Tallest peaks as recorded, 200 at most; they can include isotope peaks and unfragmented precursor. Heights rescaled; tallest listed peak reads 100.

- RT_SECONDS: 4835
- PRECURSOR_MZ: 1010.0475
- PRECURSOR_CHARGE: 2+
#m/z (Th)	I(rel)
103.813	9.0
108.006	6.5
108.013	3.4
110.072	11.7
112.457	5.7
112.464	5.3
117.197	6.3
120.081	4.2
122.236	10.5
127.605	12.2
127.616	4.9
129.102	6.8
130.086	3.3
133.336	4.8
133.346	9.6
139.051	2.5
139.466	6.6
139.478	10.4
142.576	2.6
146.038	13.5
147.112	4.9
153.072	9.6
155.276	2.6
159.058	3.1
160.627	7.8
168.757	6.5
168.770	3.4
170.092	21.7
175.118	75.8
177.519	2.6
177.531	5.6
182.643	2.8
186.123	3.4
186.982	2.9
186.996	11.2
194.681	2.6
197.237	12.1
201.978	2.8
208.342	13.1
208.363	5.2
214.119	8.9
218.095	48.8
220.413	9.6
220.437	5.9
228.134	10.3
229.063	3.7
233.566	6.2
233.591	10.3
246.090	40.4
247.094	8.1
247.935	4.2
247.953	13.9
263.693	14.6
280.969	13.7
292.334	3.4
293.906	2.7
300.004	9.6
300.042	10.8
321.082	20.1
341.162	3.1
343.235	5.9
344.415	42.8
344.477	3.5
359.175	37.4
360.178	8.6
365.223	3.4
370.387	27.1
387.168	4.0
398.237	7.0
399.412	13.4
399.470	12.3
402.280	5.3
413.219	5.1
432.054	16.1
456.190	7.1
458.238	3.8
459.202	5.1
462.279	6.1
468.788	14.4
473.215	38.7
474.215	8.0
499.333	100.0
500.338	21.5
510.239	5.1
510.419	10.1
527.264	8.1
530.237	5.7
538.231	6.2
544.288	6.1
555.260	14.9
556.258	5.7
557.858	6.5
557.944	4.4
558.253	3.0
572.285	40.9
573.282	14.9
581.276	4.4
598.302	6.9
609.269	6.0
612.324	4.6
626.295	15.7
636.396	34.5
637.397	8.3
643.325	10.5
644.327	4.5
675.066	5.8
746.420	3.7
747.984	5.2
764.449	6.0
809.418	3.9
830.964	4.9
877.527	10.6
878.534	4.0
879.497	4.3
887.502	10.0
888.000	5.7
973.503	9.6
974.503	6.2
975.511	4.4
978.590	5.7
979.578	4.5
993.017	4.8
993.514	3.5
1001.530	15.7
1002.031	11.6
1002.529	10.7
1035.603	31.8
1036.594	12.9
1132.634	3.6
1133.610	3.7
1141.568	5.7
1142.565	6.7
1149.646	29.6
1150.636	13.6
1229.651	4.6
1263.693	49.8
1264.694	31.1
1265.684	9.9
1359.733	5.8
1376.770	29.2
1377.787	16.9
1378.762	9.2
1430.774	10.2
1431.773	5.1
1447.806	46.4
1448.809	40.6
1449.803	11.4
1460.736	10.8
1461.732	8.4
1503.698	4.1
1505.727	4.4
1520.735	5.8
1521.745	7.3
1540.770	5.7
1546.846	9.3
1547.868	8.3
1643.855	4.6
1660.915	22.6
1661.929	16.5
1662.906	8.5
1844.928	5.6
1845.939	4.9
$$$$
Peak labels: [(402.280, "y4"), (499.333, "y5 +P"), (636.396, "y6 +H"), (764.449, "y7 +Q"), (877.527, "y8 +L"), (978.590, "y9 +T"), (1035.603, "y10 +G"), (1149.646, "y11 +N"), (1263.693, "y12 +N"), (1376.770, "y13 +L"), (1447.806, "y14 +A"), (1546.846, "y15 +V"), (1660.915, "y16 +N"), (830.964, "y16^2"), (887.502, "y17^2 +I"), (246.090, "b2 +NM"), (359.175, "b3 +I"), (473.215, "b4 +N"), (572.285, "b5 +V"), (643.325, "b6 +A"), (1142.565, "b11"), (1520.735, "b14 +LQH"), (809.418, "b15^2 +P"), (1132.634, "y11-NH3"), (1359.733, "y13-NH3"), (1430.774, "y14-NH3"), (1643.855, "y16-NH3"), (229.063, "b2-NH3"), (341.162, "b3-H2O"), (456.190, "b4-NH3"), (555.260, "b5-NH3"), (626.295, "b6-NH3"), (218.095, "a2"), (1001.530, "prec-NH3^2"), (186.123, "int. KG"), (214.119, "int. NV"), (228.134, "int. IN"), (110.072, "Imm-H"), (247.094, "b2 M+1"), (360.178, "b3 M+1"), (474.215, "b4 M+1"), (500.338, "y5 M+1"), (556.258, "b5-NH3 M+1"), (637.397, "y6 M+1"), (644.327, "b6 M+1"), (878.534, "y8 M+1"), (888.000, "y17^2 M+1"), (1002.031, "prec-NH3^2 M+1"), (1002.529, "prec-NH3^2 M+2"), (1264.694, "y12 M+1"), (1431.773, "y14-NH3 M+1"), (1448.809, "y14 M+1"), (1449.803, "y14 M+2"), (1521.745, "b14 M+1"), (1661.929, "y16 M+1")]
Plausible peptides:
1. NMINVALNNGTLQHPVKGV: confident
Molecular formula: C87H147N27O26S
Monoisotopic mass: 2018.0731 Da
Error: +3.6 ppm
Intensity explained: 51%
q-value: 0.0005
From protein: Small ribosomal subunit protein uS5 (rpsE, P0A7W3)
Precursor neutral mass: 2018.080 Da
Residues the ladder does not order: N1-M2, V16-V19

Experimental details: Enzymatic digestion was performed using trypsin. Spectrometer: Q Exactive.